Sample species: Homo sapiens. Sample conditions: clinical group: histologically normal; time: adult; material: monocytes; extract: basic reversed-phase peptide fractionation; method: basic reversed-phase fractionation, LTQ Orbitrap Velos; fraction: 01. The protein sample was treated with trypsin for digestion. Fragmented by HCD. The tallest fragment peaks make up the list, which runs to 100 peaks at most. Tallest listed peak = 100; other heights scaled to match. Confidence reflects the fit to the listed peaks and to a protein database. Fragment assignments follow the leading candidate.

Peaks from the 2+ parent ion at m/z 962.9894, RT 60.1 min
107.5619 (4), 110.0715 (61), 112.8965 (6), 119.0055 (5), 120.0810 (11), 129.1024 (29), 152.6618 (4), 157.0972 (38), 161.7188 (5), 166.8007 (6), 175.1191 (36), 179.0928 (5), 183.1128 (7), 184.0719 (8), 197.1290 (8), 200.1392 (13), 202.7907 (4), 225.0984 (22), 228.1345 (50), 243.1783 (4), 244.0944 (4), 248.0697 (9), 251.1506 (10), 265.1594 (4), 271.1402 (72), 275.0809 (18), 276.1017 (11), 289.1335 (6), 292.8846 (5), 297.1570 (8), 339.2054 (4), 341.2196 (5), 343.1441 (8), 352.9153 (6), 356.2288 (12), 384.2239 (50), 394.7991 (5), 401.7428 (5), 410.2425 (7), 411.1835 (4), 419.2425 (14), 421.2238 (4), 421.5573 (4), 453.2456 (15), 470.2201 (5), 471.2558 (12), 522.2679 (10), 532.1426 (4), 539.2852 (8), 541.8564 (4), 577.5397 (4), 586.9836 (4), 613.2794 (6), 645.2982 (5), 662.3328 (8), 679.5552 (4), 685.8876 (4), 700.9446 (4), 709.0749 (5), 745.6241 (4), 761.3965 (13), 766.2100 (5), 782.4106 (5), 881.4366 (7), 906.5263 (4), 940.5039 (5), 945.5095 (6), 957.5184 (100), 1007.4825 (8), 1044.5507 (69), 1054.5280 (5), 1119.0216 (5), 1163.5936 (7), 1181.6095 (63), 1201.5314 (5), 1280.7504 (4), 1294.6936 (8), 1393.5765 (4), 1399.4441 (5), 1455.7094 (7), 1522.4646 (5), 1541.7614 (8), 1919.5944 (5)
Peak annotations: 175.1191: y1, 419.2425: y3, 662.3328: y5, 761.3965: y6, 957.5184: y8, 1044.5507: y9, 1181.6095: y10, 1294.6936: y11, 1541.7614: y13, 157.0972: b1, 271.1402: b2, 384.2239: b3, 471.2558: b4, 881.4366: b7, 289.1335: y2-NH3, 645.2982: y5-NH3, 1163.5936: y10-H2O, 453.2456: b4-H2O, 613.2794: b5-H2O, 129.1024: a1, 356.2288: a3, 197.1290: int PV, 200.1392: int NL-CO, 225.0984: int HS, 228.1345: int NL, 244.0944: int NE, 248.0697: int SC[+57.0215], 251.1506: int IH, 410.2425: int PVVN, 411.1835: int C[+57.0215]IH, 539.2852: int PVVNE, 110.0715: immonium H
Ranked matches: {"[+43.0058]-LNLSC[+57.0215]IHSPVVNELMR": "very strong"}
Molecular formula: C81H137N25O25S2 | Monoisotopic mass: 1923.9659 Da | Cleavages seen: 12 of 15 | Species: Homo sapiens | Stretches of unproven order: P9-V10, N12-E13, L14-M15